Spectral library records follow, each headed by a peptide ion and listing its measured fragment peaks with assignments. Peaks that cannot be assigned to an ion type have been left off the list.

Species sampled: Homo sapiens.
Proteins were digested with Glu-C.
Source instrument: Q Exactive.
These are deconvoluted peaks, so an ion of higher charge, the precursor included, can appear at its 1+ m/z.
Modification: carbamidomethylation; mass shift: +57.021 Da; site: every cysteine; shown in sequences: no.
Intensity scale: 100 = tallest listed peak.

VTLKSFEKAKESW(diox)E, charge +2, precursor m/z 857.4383
1713.870/100 "parent"
1272.571/58 "y(10)"
1400.667/40 "y(11)"
1513.751/31 "y(12)"
242.186/28 "LK internal"
296.196/25 "b(3)-H2O"
710.298/20 "y(5)"
781.335/19 "y(6)"
1185.540/18 "y(9)"
1566.817/17 "b(13)"
1614.798/17 "y(13)"
909.429/16 "y(7)"
201.123/16 "b(2)"
183.112/14 "b(2)-H2O"
1038.474/13 "y(8)"
529.334/10 "b(5)"
306.108/10 "SW(diox) internal"
1243.704/9 "b(11)-H2O"
173.128/9 "a(2)"
1132.672/9 "b(10)"
1254.564/9 "y(10)-H2O"
1261.717/9 "b(11)"
453.161/9 "y(3)"
1348.749/8 "b(12)"
366.129/8 "y(2)"
805.445/7 "b(7)"
1004.578/7 "b(9)"
1382.656/7 "y(11)-H2O"
442.301/6 "b(4)"
1548.803/6 "b(13)-H2O"
1495.740/6 "y(12)-H2O"
986.565/5 "b(9)-H2O"
240.133/5 "EK-H2O internal"
148.060/4 "y(1)"
933.542/4 "b(8)"
1596.793/4 "y(13)-H2O"
492.245/4 "KSFE internal"
343.233/3 "TLK internal"
1020.467/3 "y(8)-H2O"
435.150/3 "y(3)-H2O"
582.202/3 "y(4)"
676.405/3 "b(6)"
235.107/3 "SF internal"
364.149/3 "SFE internal"
511.323/3 "b(5)-H2O"
258.144/3 "EK internal"
457.275/3 "EKAK internal"
328.233/3 "KAK internal"
891.413/2 "y(7)-H2O"
200.138/2 "KA internal"
120.081/2 "Imm-F"
1538.825/2 "a(13)"
329.221/2 "LKS internal"
278.113/2 "SW(diox)-CO internal"
658.393/2 "b(6)-H2O"
Conf.: 0.90

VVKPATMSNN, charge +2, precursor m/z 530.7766
171.149/100 "a(2)"
133.061/72 "y(1)"
87.056/50 "Imm-N"
862.407/40 "y(8)"
199.144/34 "b(2)"
845.383/29 "y(8)-NH3"
247.103/26 "y(2)"
104.053/22 "Imm-M"
230.077/22 "y(2)-NH3"
734.313/22 "y(7)"
317.109/19 "y(3)-NH3"
84.081/16 "Imm-K-NH3"
401.186/16 "PATM internal"
202.082/15 "SN internal"
270.144/13 "PAT internal"
717.285/13 "y(7)-NH3"
334.136/11 "y(3)"
596.377/11 "b(6)"
602.262/10 "PATMSN internal"
488.220/8 "PATMS internal"
228.171/7 "VK internal"
297.192/6 "KPA internal"
398.239/6 "KPAT internal"
169.097/6 "PA internal"
727.416/6 "b(7)"
252.134/5 "PAT-H2O internal"
814.447/5 "b(8)"
928.493/5 "b(9)"
578.363/4 "b(6)-H2O"
229.093/4 "y(2)-H2O"
844.396/4 "y(8)-H2O"
233.095/3 "TM internal"
961.475/3 "y(9)"
796.439/3 "b(8)-H2O"
709.405/3 "b(7)-H2O"
74.061/3 "Imm-T"
219.079/2 "MS internal"
Conf.: 0.99

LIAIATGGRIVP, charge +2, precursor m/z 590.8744
86.097/100 "Imm-L/I"
199.181/81 "a(2)"
227.175/66 "b(2)"
770.452/63 "y(8)"
298.212/60 "b(3)"
116.071/50 "y(1)"
954.574/49 "y(10)"
699.415/32 "y(7)"
883.537/18 "y(9)"
157.134/18 "IA-CO internal"
598.367/16 "y(6)"
1037.684/12 "a(11)"
185.129/11 "IA internal"
853.528/10 "b(9)"
1065.678/10 "b(11)"
369.249/10 "IAIA internal"
966.609/8 "b(10)"
383.301/6 "a(4)"
256.165/6 "AIA internal"
215.139/5 "y(2)"
752.447/5 "y(8)-H2O"
938.616/5 "a(10)"
411.297/3 "b(4)"
541.344/3 "y(5)"
357.213/2 "AIAT internal"
936.562/2 "y(10)-H2O"
376.724/2 "y(8)-H2O^2"
159.077/1 "TG internal"
372.198/1 "TGGR internal"
197.128/1 "y(2)-H2O"
173.092/1 "AT internal"
343.199/1 "IATG internal"
Conf.: 0.99